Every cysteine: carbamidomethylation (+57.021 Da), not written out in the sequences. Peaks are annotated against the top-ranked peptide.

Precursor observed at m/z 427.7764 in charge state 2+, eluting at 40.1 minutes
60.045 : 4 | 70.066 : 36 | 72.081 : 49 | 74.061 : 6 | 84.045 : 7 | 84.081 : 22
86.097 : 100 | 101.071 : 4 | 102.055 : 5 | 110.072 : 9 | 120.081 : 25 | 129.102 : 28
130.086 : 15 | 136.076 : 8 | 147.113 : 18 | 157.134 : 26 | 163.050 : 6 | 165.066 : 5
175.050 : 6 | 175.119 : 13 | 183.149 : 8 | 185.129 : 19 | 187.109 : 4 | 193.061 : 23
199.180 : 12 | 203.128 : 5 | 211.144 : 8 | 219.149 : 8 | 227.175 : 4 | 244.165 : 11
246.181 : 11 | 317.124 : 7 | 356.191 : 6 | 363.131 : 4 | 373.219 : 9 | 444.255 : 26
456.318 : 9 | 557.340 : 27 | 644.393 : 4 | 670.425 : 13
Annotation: 86.097 is imm(L/I) | 70.066 is imm(P) | 557.340 is y5 | 157.134 is a2 | 444.255 is y4 | 185.129 is b2 | 670.425 is y6 | 175.119 is y1 | 199.180 is int(LI-28) | 373.219 is y3 | 356.191 is y3-17 | 74.061 is imm(T) | 227.175 is int(LI)
Call: ALILAPTR
Confidence: 0.90
Alternative assignments: ALIIAPTR (prob. 0.10)
Modifications: none | Bonds covered: 5 of 7 | Neutral mass: 853.538 Da

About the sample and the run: Enzyme: trypsin. Setup: Q Exactive, HCD.